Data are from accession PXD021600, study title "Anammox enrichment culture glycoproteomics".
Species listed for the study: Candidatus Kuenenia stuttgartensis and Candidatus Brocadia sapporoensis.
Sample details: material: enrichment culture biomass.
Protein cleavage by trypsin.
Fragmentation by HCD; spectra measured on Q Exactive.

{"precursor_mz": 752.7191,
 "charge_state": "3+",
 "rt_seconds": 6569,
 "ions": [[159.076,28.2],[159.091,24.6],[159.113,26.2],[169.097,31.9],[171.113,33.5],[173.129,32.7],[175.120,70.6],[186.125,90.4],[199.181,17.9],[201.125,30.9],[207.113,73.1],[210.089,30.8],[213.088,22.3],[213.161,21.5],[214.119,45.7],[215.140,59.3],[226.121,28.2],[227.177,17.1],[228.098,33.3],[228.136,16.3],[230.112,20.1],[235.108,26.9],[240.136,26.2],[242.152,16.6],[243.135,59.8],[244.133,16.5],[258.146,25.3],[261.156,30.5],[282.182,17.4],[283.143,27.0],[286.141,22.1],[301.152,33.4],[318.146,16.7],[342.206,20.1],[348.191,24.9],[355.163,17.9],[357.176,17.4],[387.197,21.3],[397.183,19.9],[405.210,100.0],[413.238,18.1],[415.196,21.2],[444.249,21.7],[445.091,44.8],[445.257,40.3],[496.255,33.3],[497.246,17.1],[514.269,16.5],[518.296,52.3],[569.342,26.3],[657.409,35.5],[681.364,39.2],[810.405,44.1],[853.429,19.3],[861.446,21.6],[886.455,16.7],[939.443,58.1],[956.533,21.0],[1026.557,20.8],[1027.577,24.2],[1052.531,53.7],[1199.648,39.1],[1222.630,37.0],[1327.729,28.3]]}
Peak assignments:
a2	186.125
b2	214.119
int(LGS-H2O)	240.136
y2-NH3	244.133
int(LGS)	258.146
y2	261.156
int(VNS-H2O)	283.143
int(VNS)	301.152
int(VIE)	342.206
y3	348.191
y4-H2O	387.197
b4-H2O	397.183
y4	405.210
b4	415.196
b5-H2O	496.255
b5-NH3	497.246
b5	514.269
y5	518.296
y6	681.364
y7	810.405
y8	939.443
y9	1052.531
y11	1222.630
Call: NVNSVIEFMGIIEEYLGSNK, probability 99%
Matched intensity: 42%
Backbone bonds with an ion: 12 of 19
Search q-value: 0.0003
Observed mass: 2255.135 Da
Order not fixed by the main ion series: N1-V2, N3-S4, I6-M9, G10-I11, N19-K20